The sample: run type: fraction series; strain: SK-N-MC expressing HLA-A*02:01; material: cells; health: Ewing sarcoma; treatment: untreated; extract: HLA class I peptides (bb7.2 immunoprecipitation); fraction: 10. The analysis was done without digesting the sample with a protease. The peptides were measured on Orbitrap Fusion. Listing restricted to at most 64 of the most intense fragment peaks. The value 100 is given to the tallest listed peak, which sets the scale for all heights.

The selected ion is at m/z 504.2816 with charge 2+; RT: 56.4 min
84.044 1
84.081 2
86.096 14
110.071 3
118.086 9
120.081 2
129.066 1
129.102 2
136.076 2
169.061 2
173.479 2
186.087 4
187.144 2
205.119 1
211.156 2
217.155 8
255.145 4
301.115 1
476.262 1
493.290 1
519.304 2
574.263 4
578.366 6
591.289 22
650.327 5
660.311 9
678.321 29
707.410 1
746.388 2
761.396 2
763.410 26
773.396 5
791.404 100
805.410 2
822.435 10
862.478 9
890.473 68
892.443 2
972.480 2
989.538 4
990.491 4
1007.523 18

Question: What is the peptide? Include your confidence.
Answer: RVYGDSLVV [0.99]

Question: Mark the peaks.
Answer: {"118.086": "y1", "217.155": "y2", "476.262": "b4", "591.289": "b5", "678.321": "b6", "791.404": "b7", "890.473": "b8", "574.263": "b5-NH3", "660.311": "b6-H2O", "773.396": "b7-H2O", "650.327": "a6", "763.410": "a7", "862.478": "a8", "86.096": "immonium L/I", "136.076": "immonium Y"}

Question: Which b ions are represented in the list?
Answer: b4, b5, b6, b7 and b8.

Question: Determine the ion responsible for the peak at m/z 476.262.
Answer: The peak at m/z 476.262 is the ion b4, which here means the first 4 residues (RVYG), charge 1+.

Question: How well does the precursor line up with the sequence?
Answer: The m/z should be 504.2796 in theory, so the error is +3.9 ppm.